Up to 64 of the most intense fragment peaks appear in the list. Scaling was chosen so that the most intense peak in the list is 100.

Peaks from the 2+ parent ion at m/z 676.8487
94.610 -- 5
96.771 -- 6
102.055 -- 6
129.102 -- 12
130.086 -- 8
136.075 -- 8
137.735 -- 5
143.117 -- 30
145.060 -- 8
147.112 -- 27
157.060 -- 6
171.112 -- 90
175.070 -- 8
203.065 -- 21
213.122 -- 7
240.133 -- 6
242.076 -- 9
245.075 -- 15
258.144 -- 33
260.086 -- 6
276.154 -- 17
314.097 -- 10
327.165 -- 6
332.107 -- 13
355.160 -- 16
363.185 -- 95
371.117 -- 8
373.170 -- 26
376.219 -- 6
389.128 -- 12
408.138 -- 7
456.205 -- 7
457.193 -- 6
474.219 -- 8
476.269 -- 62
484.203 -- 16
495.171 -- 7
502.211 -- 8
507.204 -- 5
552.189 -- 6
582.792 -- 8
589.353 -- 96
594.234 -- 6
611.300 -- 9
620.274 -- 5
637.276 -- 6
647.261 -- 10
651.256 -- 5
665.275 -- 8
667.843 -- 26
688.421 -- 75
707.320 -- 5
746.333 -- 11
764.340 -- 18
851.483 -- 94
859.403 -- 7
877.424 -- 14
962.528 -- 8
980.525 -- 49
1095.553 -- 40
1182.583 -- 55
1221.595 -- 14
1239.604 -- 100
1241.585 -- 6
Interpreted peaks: [(147.112, "y1 +K"), (276.154, "y2 +E"), (363.185, "y3 +S"), (476.269, "y4 +L"), (589.353, "y5 +L"), (688.421, "y6 +V"), (851.483, "y7 +Y"), (980.525, "y8 +E"), (1095.553, "y9 +D"), (1182.583, "y10 +S"), (1239.604, "y11 +G"), (171.112, "b2 +LG"), (258.144, "b3 +S"), (373.170, "b4 +D"), (502.211, "b5 +E"), (665.275, "b6 +Y"), (764.340, "b7 +V"), (877.424, "b8 +L"), (129.102, "y1-H2O"), (130.086, "y1-NH3"), (582.792, "y10-H2O 2+"), (1221.595, "y11-H2O"), (611.300, "y11-H2O 2+"), (240.133, "b3-H2O"), (355.160, "b4-H2O"), (484.203, "b5-H2O"), (647.261, "b6-H2O"), (746.333, "b7-H2O"), (143.117, "a2"), (474.219, "a5"), (637.276, "a6"), (667.843, "p-H2O 2+"), (145.060, "int. GS"), (175.070, "int. SD-CO"), (203.065, "int. SD"), (242.076, "int. GSD-H2O"), (245.075, "int. DE"), (260.086, "int. GSD"), (314.097, "int. SDE-H2O"), (332.107, "int. SDE"), (376.219, "int. YVL"), (389.128, "int. GSDE"), (408.138, "int. DEY"), (495.171, "int. SDEY"), (507.204, "int. DEYV"), (102.055, "immonium E"), (136.075, "immonium Y")]
Candidate: LGSDEYVLLSEK (99%)
Monoisotopic mass: 1351.6871 Da; Error: -3.2 ppm; Intensity explained: 92%; Cleavages seen: 11 of 11; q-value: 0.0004; Residues whose order the peaks leave open: none

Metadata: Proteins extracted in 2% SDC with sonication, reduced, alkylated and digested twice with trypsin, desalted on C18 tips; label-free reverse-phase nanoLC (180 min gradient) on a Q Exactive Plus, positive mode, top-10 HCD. Sample conditions: organism: Synechococcus; treatment: cyanophage infection. Digest: trypsin. Precursors were fragmented using HCD.